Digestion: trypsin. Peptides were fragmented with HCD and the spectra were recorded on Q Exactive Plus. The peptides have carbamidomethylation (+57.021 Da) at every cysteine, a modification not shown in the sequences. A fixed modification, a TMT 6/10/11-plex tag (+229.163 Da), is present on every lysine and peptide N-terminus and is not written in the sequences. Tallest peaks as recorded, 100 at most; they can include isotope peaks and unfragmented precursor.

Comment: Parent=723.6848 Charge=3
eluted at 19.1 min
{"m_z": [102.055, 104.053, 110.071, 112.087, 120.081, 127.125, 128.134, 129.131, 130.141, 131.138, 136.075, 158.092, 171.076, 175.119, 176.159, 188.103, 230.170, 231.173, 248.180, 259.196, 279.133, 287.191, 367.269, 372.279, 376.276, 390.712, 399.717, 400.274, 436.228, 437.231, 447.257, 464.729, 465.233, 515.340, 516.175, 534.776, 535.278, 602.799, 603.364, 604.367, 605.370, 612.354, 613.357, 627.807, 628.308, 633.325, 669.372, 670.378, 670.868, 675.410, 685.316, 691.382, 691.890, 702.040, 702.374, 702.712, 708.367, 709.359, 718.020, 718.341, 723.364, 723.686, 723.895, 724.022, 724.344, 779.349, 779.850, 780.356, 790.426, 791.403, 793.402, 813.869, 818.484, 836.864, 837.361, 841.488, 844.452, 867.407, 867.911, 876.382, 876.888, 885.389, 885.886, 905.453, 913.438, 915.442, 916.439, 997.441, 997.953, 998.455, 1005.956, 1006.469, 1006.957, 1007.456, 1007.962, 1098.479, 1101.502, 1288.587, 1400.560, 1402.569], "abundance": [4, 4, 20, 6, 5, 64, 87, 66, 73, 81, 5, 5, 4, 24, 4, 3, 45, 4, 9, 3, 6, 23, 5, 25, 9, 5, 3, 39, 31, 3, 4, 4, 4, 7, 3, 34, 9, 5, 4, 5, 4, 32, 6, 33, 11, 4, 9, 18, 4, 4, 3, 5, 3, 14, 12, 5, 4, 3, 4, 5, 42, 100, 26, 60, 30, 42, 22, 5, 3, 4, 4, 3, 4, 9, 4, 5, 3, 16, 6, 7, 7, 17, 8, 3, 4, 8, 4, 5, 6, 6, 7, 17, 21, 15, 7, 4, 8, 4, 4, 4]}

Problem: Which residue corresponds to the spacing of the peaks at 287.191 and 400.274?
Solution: With a residue mass of 113.084, leucine or isoleucine (L/I) matches the gap of 113.083.

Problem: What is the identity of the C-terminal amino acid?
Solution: That is arginine (R).

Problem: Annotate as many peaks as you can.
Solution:
mz,ion
723.69,precursor³⁺
128.13,reporter
131.14,reporter
130.14,reporter
129.13,reporter
127.13,reporter
724.02,precursor³⁺ isotope
230.17,cleaved tag
779.35,y11²⁺
400.27,b2
534.78,y6²⁺
627.81,y8²⁺
612.35,b4
436.23,y3
372.28,a2
175.12,y1
287.19,b1
779.85,y11²⁺ isotope
885.39,y13²⁺
867.41,b12²⁺
628.31,y8²⁺ isotope
669.37,b5
535.28,y6²⁺ isotope
836.86,y12²⁺
885.89,y13²⁺ isotope
915.44,b7
1101.50,b9
876.89,y13-H2O²⁺ isotope
876.38,y13-H2O²⁺
613.36,b4 isotope
112.09,Imm-R-NH3
867.91,b12²⁺ isotope
120.08,Imm-F
780.36,y11²⁺ 2nd isotope
158.09,y1-NH3
837.36,y12²⁺ isotope
916.44,b7 isotope
104.05,Imm-M
231.17,cleaved tag isotope
437.23,y3 isotope
259.20,a1
516.18,int PN[Deamidated]GMD
685.32,y9²⁺

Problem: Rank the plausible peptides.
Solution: GLPN[Deamidated]GMDADCKDFNR (confidence 99%)

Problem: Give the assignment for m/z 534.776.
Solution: m/z 534.776 is assigned as y6²⁺, that is, the last 6 residues (CKDFNR), charge 2+.

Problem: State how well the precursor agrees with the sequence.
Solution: Theory gives m/z 723.6871; the error is then -3.2 ppm.

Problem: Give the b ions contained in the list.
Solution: b1, b2, b4, b5, b7, b9 and b12.